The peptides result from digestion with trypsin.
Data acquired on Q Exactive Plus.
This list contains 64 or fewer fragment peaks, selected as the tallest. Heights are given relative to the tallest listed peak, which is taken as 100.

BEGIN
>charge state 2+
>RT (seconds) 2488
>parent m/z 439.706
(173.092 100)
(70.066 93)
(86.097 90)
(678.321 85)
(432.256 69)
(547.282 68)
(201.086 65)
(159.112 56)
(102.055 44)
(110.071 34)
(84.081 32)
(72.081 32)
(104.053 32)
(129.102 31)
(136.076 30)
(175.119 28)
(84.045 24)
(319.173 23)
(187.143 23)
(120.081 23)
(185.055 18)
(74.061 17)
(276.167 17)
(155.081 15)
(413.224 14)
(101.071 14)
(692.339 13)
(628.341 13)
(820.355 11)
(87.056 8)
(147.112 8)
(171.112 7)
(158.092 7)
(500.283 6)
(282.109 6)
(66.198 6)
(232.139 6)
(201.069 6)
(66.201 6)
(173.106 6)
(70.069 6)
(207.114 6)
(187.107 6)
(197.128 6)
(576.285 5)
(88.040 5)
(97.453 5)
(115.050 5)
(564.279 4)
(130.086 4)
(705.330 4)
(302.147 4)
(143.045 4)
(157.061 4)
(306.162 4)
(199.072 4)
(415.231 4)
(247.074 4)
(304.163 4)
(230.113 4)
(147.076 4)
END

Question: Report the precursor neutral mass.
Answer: The neutral mass is 877.397 Da, from (m/z − 1.00728) × 2.

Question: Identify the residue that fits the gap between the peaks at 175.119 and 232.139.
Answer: A difference of 57.020 is observed; it matches glycine (G), residue mass 57.021.

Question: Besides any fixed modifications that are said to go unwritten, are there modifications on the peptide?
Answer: None to report.

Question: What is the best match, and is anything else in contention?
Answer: {"AEMDLSGR": "99%"}

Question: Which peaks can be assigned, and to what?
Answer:
84.045,Imm-E-H2O
86.097,Imm-L/I
88.040,Imm-D
102.055,Imm-E
104.053,Imm-M
158.092,y1-NH3
173.092,a2
175.119,y1
201.086,b2
232.139,y2
247.074,internal MD
302.147,y3-NH3
319.173,y3
415.231,y4-NH3
432.256,y4
547.282,y5
678.321,y6